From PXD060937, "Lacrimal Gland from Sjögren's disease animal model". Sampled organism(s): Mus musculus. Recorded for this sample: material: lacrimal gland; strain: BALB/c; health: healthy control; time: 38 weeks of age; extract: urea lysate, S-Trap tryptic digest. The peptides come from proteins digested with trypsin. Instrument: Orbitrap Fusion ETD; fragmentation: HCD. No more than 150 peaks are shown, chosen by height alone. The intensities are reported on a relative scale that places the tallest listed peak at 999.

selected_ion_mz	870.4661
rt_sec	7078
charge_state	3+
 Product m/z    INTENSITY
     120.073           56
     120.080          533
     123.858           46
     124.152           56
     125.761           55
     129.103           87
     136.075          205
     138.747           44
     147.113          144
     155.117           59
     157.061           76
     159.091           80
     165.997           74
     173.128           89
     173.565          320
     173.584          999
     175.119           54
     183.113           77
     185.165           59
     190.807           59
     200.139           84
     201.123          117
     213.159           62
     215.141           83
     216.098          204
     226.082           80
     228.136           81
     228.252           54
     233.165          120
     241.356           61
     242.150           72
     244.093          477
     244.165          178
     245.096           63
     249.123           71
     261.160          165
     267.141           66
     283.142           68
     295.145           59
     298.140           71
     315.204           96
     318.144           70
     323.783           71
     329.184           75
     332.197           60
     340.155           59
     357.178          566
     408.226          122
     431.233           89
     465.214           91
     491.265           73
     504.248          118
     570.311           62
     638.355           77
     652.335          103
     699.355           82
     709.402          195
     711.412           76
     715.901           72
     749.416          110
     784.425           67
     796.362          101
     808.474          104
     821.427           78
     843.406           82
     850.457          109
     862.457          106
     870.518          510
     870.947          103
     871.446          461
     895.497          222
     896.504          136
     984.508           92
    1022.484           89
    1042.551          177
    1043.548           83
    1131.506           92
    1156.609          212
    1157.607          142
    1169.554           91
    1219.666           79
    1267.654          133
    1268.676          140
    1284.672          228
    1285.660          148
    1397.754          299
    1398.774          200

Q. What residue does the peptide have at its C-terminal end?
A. That is lysine (K).

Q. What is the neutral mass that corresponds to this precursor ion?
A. 2608.376 Da, obtained as 3 × (m/z − 1.00728).

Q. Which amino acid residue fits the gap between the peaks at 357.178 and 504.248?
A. The separation is 147.070, consistent with phenylalanine (F) at residue mass 147.068.

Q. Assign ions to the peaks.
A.
120.080,imm. F
129.103,y1-18
147.113,y1
173.128,internal SI-28
183.113,internal SI-18
201.123,internal SI
216.098,a2
226.082,b2-18
233.165,internal LF-28
242.150,internal LQ
244.093,b2
244.165,y2
245.096,b2 13C
249.123,internal FT
261.160,internal LF
295.145,internal FF
315.204,y3
329.184,a3
340.155,b3-17
357.178,b3
408.226,internal FLF
504.248,b4
638.355,y6
709.402,y7
808.474,y8
895.497,y9
896.504,y9 13C
1042.551,y10
1043.548,y10 13C
1156.609,y11
1157.607,y11 13C
1267.654,y12-17
1284.672,y12
1397.754,y13

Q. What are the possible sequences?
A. NELFLFFTSILQNFSVASHVAPK - 99%

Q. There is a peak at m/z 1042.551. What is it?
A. m/z 1042.551 corresponds to y10, i.e. the last 10 residues (FSVASHVAPK), charge 1+.

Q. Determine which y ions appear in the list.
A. y1, y2, y3, y6, y7, y8, y9, y10, y11, y12 and y13.